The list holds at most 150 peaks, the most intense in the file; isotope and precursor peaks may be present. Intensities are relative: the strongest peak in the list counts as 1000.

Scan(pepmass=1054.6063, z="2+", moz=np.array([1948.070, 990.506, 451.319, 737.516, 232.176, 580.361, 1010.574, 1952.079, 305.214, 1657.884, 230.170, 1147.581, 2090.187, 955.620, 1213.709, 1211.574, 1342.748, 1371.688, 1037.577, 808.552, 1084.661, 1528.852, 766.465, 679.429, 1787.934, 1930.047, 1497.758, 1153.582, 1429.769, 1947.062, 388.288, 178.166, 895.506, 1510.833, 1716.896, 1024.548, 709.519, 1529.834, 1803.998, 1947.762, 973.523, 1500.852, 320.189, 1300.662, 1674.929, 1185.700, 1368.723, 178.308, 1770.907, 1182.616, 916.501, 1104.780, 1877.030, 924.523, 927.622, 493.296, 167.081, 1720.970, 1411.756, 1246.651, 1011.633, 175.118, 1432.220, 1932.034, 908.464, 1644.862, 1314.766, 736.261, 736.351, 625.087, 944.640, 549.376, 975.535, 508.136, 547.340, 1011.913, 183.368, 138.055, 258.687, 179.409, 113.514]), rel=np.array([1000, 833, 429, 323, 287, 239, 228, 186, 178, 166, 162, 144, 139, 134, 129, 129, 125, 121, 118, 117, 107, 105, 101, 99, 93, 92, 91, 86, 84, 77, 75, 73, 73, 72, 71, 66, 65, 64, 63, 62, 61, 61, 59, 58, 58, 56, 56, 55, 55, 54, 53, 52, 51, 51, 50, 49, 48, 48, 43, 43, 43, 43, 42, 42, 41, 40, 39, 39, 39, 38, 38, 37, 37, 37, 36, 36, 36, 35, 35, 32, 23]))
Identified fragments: 451.32 y1, 580.36 y2, 679.43 y3, 766.47 y4, 895.51 y5, 1024.55 y6, 1153.58 y7, 1300.66 y8, 1371.69 y9, 737.52 b1, 808.55 b2, 955.62 b3, 1084.66 b4, 1213.71 b5, 1342.75 b6, 1429.77 b7, 1528.85 b8, 1657.88 b9, 1411.76 b7-H2O, 1510.83 b8-H2O, 709.52 a1, 927.62 a3, 1500.85 a8, 305.21 whole tag
Leading candidate: [TMTpro]-K[TMTpro]AFEEESVEK[TMTpro], secure, 99%
Modifications: a TMTpro tag on the N-terminus, a TMTpro tag on K1 and a TMTpro tag on K10 | Molecular formula: C76[13C]21H157N15[15N]6O29 | Theoretical neutral mass: 2107.1983 Da | Source protein: Chitinase-like protein 3 (Chil3, O35744) | Organism: Mus musculus | Measured neutral mass: 2107.198 Da

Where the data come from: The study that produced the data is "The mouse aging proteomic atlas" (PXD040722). This one is from Mus musculus. Recorded for this sample: strain: C57BL/6J; genotype: wild type; mixed in run: ages 6, 15, 24 and 30 months. The protease here was trypsin. The data come from Orbitrap Fusion Lumos.